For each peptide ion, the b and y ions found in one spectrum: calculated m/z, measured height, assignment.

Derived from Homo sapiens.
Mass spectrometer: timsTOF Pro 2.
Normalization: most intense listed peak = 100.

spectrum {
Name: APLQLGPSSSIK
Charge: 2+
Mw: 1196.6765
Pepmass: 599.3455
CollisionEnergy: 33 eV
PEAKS
410.240[69] [b4+]
523.324[24] [b5+]
618.346[46] [y6+]
675.367[100] [y7+]
677.398[22] [b7+]
788.451[64] [y8+]
916.510[65] [y9+]
938.494[62] [b10+]
1029.594[33] [y10+]
}

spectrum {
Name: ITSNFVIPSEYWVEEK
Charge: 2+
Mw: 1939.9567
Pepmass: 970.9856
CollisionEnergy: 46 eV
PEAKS
416.214[14] [b4+]
504.266[55] [y4+]
563.282[90] [b5+]
662.351[43] [b6+]
690.346[50] [y5+]
775.435[59] [b7+]
853.409[100] [y6+]
959.520[52] [b9+]
1088.562[52] [b10+]
1166.536[50] [y9+]
1279.620[22] [y10+]
}

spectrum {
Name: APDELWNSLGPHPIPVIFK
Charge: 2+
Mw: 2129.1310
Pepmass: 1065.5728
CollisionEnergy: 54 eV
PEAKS
407.265[96] [y3+]
413.167[98] [b4+]
603.386[100] [y5+]
712.330[44] [b6+]
813.523[87] [y7+]
1083.510[24] [b10+]
1104.656[79] [y10+]
1304.772[79] [y12+]
}

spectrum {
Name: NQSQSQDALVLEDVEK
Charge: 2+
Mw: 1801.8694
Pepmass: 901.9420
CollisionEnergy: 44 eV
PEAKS
330.141[52] [b3+]
375.224[60] [y3+]
490.251[54] [y4+]
545.231[89] [b5+]
619.293[60] [y5+]
732.377[100] [y6+]
831.446[44] [y7+]
859.354[73] [b8+]
944.530[34] [y8+]
972.438[99] [b9+]
1015.567[32] [y9+]
1071.506[21] [b10+]
1130.594[39] [y10+]
1258.652[50] [y11+]
}

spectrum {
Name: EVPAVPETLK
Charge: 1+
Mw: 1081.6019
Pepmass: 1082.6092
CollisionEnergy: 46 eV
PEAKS
361.245[36] [y3+]
397.208[58] [b4+]
587.340[100] [y5+]
854.498[56] [y8+]
953.567[31] [y9+]
}

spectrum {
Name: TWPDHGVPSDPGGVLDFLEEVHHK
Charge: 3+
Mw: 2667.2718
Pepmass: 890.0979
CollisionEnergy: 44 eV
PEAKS
284.172[45] [y2+]
421.231[60] [y3+]
520.299[25] [y4+]
577.285[19] [y9++]
633.828[64] [y10++]
649.342[52] [y5+]
652.289[60] [b13++]
694.294[62] [b6+]
701.823[72] [b14++]
758.365[76] [b15++]
778.384[35] [y6+]
788.910[42] [y14++]
793.363[55] [b7+]
815.878[71] [b16++]
889.413[100] [b17++]
890.416[50] [b8+]
891.468[45] [y7+]
938.465[51] [y17++]
1010.476[41] [b19++]
1038.537[85] [y8+]
1085.040[59] [y20++]
1092.474[40] [b10+]
1153.564[6] [y9+]
1191.080[60] [y22++]
1266.648[51] [y10+]
1303.570[44] [b13+]
}

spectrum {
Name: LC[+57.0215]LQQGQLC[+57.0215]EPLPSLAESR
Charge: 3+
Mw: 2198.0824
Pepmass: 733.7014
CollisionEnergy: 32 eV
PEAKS
274.122[18] [b2+]
380.203[100] [y7++]
387.206[25] [b3+]
391.194[24] [y3+]
462.231[13] [y4+]
485.272[24] [y9++]
515.265[24] [b4+]
575.315[39] [y5+]
643.323[42] [b5+]
662.347[14] [y6+]
700.345[59] [b6+]
759.400[65] [y7+]
828.403[29] [b7+]
872.484[37] [y8+]
941.487[7] [b8+]
969.536[46] [y9+]
1098.579[24] [y10+]
1101.518[18] [b9+]
1230.561[19] [b10+]
1258.610[40] [y11+]
}

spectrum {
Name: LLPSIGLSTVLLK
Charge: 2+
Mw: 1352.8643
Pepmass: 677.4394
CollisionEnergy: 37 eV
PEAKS
573.397[68] [y5+]
660.429[36] [y6+]
773.513[75] [y7+]
830.535[100] [y8+]
943.619[68] [y9+]
1030.651[55] [y10+]
1127.703[86] [y11+]
}

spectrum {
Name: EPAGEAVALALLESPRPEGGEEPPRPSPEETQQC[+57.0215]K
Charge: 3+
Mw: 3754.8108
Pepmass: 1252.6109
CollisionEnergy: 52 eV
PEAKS
484.204[40] [b5+]
555.241[81] [b6+]
725.346[64] [b8+]
841.894[100] [y14++]
909.468[50] [b10+]
1022.552[43] [b11+]
1424.182[69] [y25++]
1459.701[47] [y26++]
1553.738[38] [y13+]
}

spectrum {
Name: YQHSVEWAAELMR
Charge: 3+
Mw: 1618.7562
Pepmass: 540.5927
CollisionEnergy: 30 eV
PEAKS
306.159[39] [y2+]
419.243[100] [y3+]
516.220[72] [b4+]
548.286[56] [y4+]
619.323[50] [y5+]
690.360[54] [y6+]
876.440[60] [y7+]
930.410[61] [b7+]
}